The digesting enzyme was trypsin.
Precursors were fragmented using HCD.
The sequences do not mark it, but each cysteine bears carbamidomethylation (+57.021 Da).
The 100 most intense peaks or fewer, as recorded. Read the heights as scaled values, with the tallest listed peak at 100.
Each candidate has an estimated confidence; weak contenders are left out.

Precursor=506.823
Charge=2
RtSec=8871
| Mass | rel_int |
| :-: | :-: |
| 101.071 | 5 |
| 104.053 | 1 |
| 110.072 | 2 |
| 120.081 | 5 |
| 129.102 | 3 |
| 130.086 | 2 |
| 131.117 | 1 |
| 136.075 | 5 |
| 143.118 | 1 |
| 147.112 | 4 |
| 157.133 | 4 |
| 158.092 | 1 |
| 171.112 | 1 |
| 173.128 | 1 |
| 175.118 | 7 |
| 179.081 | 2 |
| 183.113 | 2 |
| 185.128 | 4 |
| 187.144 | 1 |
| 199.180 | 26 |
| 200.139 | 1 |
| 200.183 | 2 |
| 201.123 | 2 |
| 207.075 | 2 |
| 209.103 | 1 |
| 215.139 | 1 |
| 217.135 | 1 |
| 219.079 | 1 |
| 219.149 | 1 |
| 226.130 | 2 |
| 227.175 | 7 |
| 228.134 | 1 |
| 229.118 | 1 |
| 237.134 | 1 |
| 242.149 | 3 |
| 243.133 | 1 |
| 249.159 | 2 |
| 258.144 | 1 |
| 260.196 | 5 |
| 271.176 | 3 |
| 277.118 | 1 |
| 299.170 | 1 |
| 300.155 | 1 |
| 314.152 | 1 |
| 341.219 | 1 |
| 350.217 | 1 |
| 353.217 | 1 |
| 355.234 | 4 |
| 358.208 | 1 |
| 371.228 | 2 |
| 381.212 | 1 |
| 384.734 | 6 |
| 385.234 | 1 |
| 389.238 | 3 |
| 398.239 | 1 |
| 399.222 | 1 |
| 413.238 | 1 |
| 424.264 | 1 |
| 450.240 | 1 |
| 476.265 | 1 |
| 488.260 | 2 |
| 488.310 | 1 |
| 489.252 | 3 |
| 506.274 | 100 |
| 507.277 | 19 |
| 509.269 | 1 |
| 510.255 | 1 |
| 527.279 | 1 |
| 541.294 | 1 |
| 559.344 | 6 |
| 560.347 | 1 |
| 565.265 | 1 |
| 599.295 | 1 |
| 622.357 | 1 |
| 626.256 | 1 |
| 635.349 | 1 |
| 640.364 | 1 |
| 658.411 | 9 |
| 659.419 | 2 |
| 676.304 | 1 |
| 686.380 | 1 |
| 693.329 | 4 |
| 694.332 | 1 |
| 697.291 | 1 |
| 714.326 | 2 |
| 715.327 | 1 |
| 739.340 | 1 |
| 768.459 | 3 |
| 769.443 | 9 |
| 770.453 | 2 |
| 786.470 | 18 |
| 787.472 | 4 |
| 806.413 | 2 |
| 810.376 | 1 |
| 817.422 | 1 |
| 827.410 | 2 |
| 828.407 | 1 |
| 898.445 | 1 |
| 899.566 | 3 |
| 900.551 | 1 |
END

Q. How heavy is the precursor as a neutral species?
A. Neutral mass: 1011.631 Da; formula: (m/z − 1.00728) × 2.

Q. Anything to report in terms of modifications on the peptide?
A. Nope.

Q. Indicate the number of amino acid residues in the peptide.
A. It contains 9 residues.

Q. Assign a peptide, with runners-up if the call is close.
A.
  IIQVAVELK [high, 99%]

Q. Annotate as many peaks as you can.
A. 199.180 a2 | 786.470 y7 | 658.411 y6 | 769.443 y7-NH3 | 227.175 b2 | 559.344 y5 | 384.734 y7-H2O²⁺ | 260.196 y2 | 101.071 Imm-Q | 787.472 y7 iso1 | 147.112 y1 | 355.234 b3 | 242.149 IQ internal | 389.238 y3 | 129.102 y1-H2O | 768.459 y7-H2O | 371.228 y3-H2O | 659.419 y6 iso1 | 770.453 y7-NH3 iso1 | 201.123 VE-CO internal | 200.183 a2 iso1 | 130.086 y1-NH3 | 200.139 QV-CO internal | 228.134 QV internal | 171.112 VA internal | 488.310 y4 | 229.118 VE internal | 300.155 AVE internal | 143.118 VA-CO internal | 560.347 y5 iso1 | 299.170 QVA internal | 385.234 y7-H2O²⁺ iso1 | 413.238 AVEL internal | 399.222 VAVE internal | 398.239 QVAV internal | 243.133 EL internal | 215.139 EL-CO internal | 341.219 IQV internal

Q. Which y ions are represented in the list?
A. y1, y2, y3, y4, y5, y6 and y7.

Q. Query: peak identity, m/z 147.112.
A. The ion at m/z 147.112 is y1, corresponding to the last residue (K), charge 1+.

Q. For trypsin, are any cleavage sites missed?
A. It has none.